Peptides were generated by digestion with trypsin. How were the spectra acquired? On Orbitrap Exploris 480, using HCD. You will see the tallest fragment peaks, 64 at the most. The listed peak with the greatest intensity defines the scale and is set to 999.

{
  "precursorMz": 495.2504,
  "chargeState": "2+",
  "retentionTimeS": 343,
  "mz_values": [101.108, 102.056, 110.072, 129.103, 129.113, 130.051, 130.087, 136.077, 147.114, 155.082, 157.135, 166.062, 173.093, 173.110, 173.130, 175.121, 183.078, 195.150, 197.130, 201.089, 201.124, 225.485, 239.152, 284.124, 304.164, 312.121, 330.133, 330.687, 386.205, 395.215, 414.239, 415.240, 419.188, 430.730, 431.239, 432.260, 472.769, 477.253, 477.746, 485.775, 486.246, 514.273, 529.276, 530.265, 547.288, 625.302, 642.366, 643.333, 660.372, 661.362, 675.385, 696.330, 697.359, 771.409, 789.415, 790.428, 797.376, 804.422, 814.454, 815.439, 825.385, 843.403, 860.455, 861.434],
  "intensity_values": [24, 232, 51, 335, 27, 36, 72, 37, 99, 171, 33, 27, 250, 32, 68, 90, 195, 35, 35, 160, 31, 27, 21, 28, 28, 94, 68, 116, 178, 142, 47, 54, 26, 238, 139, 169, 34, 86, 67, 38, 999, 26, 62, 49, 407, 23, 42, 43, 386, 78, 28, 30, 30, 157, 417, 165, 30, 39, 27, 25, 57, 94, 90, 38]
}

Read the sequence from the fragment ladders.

The precursor is at m/z 495.2504, its charge is 2+, and its neutral mass is 988.486 Da.

y series (read from the C-terminus; start 19.018, water plus a proton):
y1 147.114: +128.096 = K
y3 432.260: +285.146 = a gap that could be E + R, or V + W
y4 547.288: +115.028 = D
y5 660.372: +113.084 = L/I
y6 789.415: +129.043 = E
y7 860.455: +71.040 = A
From the end of the y ladder to the whole peptide (MH+): 129.04 = E

b series | from N-terminus | start H+ (1.007):
b2 201.089: +200.082 = a gap that could be A + E, or C + P
b3 330.133: +129.044 = E

The steps fix EAELD{285.146}K, where a mass stands for residues that they leave open. Leu and Ile weigh the same, so both are written L.

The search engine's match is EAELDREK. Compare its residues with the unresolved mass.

RE weighs 285.144, for the gap of 285.146.
Total: 988.483 Da calculated, 988.486 Da from the precursor.

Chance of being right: 99%
Peak annotations:
y(1)	147.114
y(3)	432.260
y(4)	547.288
y(5)	660.372
y(5)++	330.687
y(6)	789.415
y(6)++	395.215
y(7)	860.455
y(7)++	430.730
b(2)	201.089
b(3)	330.133
y(1)-H2O	129.103
y(1)-NH3	130.087
y(4)-H2O	529.276
y(4)-NH3	530.265
y(5)-H2O	642.366
y(6)-H2O	771.409
y(6)-H2O++	386.205
b(2)-H2O	183.078
b(3)-H2O	312.121
b(6)-H2O	696.330
b(7)-H2O	825.385
a(1)	102.056
a(2)	173.093
precursor-H2O++	486.246
imm K	101.108
imm R	129.113